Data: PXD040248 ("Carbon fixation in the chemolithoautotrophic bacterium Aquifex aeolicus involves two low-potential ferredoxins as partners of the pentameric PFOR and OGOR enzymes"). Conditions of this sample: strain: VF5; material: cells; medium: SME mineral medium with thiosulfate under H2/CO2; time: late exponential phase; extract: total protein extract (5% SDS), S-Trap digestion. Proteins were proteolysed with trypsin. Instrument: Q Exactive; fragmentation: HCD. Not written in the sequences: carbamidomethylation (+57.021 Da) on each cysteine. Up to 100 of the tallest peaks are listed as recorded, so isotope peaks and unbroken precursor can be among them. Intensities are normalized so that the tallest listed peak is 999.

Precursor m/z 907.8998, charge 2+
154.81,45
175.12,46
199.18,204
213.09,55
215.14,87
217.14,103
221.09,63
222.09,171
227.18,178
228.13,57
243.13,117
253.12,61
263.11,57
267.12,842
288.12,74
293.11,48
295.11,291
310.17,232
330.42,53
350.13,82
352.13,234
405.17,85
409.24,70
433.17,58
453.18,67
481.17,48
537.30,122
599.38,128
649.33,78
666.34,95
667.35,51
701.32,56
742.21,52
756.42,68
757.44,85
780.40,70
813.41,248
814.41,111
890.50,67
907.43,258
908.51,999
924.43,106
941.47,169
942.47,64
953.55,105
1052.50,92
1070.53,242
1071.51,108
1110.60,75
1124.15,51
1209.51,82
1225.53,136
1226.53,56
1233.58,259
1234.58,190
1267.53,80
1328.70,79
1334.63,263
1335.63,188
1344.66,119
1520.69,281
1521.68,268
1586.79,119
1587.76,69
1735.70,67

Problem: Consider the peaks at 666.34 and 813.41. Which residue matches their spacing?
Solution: The gap is 147.07, which matches phenylalanine (F), residue mass 147.07.

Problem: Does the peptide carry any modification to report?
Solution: The answer is no.

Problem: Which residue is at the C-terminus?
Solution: Lysine (K).

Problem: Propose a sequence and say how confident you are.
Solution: MYGETYEQFEQVYK (near certain, 99%)

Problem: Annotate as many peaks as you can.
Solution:
m/z 267.12: a2
m/z 295.11: b2
m/z 1520.69: y12
m/z 1334.63: y10
m/z 1233.58: y9
m/z 813.41: y6
m/z 352.13: b3
m/z 310.17: y2
m/z 1234.58: y9 M+1
m/z 1335.63: y10 M+1
m/z 941.47: y7
m/z 537.30: y4
m/z 666.34: y5
m/z 1052.50: y8-18
m/z 405.17: EQF internal
m/z 350.13: YGE internal
m/z 649.33: y5-17
m/z 288.12: GET internal
m/z 409.24: y3
m/z 453.18: a4
m/z 942.47: y7 M+1
m/z 221.09: YG internal
m/z 228.13: QV internal
m/z 293.11: YE internal
m/z 481.17: b4